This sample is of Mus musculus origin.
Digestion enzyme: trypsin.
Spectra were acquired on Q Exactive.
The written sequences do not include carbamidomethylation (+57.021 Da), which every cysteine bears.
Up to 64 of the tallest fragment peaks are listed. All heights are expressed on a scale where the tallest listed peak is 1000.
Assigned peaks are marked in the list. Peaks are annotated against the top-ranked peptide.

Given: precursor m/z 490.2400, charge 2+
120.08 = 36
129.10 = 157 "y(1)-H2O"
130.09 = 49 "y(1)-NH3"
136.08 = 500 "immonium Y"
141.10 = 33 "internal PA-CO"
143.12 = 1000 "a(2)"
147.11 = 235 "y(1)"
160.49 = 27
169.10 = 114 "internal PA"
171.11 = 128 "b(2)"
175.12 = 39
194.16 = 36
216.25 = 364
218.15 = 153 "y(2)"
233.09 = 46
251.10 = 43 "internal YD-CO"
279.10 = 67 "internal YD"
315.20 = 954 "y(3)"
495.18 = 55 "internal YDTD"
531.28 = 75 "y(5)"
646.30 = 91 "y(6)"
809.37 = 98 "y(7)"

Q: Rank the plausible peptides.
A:
#1 AVYDTDPAK (prob. 0.99)